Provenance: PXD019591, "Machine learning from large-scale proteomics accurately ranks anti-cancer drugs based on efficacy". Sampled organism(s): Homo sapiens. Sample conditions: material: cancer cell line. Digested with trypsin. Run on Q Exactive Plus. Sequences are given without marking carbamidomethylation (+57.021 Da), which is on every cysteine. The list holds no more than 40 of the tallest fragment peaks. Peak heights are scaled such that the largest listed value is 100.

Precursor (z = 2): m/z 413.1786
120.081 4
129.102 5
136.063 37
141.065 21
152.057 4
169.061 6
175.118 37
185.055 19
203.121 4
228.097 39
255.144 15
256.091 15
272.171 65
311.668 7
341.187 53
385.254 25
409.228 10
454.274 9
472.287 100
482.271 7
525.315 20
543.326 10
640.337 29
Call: DS(ph)ASLPR (prob. 99%)
Formula: C30H53N10O15P
Theoretical neutral mass: 824.3429 Da
Mass error: -0.4 ppm
Bonds covered: 5 of 6
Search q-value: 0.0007
What each peak is: 175.118 [y1]; 272.171 [y2]; 385.254 [y3]; 472.287 [y4]; 543.326 [y5]; 255.144 [y2-NH3]; 454.274 [y4-H2O]; 525.315 [y5-H2O]; 185.055 [b2-H3PO4]; 256.091 [b3-H3PO4]